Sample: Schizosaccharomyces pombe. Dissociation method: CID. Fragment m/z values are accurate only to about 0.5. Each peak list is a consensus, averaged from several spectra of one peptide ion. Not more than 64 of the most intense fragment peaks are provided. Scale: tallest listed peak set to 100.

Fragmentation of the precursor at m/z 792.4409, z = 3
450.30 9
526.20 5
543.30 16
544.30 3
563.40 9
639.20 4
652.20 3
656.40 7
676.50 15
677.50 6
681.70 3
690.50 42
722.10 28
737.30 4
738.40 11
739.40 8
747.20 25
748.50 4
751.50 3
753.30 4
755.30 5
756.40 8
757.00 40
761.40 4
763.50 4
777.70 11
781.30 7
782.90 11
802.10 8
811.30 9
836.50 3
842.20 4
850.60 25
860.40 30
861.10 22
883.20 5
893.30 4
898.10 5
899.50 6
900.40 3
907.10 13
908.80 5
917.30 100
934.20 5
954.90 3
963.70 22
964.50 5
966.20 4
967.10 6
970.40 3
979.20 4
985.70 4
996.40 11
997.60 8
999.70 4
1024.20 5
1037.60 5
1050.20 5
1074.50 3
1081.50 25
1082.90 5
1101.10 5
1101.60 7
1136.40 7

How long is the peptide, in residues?
It has 20 residues.

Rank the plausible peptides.
#1 DVDNVLVQLPDHQLIILFQR (confident, 99%)

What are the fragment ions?
- y_15^2, 917.30
- y_11^2, 690.50
- y_14^2, 860.40
- b_15^2, 850.60
- y_18^2, 1081.50
- y_12^2, 747.20
- b_17^2, 963.70
- b_5, 543.30
- y_5, 676.50
- b_16^2, 907.10
- b_7-17, 738.40
- y_4, 563.40
- y_13^2, 811.30
- y_3, 450.30
- b_6, 656.40
- y_5 13C, 677.50
- b_5 13C, 544.30

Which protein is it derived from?
Probable U3 small nucleolar RNA-associated protein 13 (utp13, Q9USN3), residues 690 to 709.